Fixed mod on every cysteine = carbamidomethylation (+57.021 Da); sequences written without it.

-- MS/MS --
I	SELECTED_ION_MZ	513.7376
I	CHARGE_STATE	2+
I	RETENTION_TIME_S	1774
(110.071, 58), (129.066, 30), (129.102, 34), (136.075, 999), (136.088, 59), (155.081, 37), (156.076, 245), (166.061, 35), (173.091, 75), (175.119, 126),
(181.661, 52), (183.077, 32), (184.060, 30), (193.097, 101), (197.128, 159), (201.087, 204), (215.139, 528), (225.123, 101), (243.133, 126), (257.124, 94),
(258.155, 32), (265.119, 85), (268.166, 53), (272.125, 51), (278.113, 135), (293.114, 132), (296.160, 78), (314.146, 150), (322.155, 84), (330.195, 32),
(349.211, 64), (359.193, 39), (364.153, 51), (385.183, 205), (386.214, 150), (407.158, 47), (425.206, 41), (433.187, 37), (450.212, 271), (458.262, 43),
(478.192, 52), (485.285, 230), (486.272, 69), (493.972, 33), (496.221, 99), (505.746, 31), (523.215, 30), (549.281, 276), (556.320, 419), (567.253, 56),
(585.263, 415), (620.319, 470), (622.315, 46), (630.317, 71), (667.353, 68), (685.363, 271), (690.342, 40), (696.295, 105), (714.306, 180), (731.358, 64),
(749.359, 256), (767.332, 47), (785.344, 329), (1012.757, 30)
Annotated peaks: 175.119 = y1+ +R, 322.155 = y2+ +M(+15.99), 450.212 = y3+ +Q, 549.281 = y4+ +V, 620.319 = y5+ +A, 749.359 = y6+ +E, 278.113 = b3+ +GGY, 407.158 = b4+ +E, 478.192 = b5+ +A, 258.155 = y2-CH4SO+, 386.214 = y3-CH4SO+, 433.187 = y3-NH3+, 485.285 = y4-CH4SO+, 556.320 = y5-CH4SO+, 685.363 = y6-CH4SO+, 364.153 = internal YEA, 136.075 = imm. Y
Proposed peptides: {"GGYEAVQM(+15.99)R": "very high"}
PTMs: oxidation on M8; Elemental formula: C42H67N13O15S; Theoretical neutral mass: 1025.4600 Da; Intensity explained: 45%; Bonds covered: 6 of 8; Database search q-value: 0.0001; Protein match: HTH-type transcriptional repressor KstR (kstR, P96856); Precursor neutral mass: 1025.461 Da
Looks chimeric with: ELAEAEAGTH/2 at m/z 514.24, with 156.076 = y1+, 243.133 = b2+, 257.124 = y2+, 314.146 = y3+, 385.183 = y4+, 585.263 = y6+, 714.306 = y7+, 785.344 = y8+

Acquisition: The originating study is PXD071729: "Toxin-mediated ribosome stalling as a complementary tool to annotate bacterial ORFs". Sample source (organism): Mycobacterium tuberculosis H37Rv. Digestion enzyme: trypsin. Acquisition was done on Orbitrap Eclipse.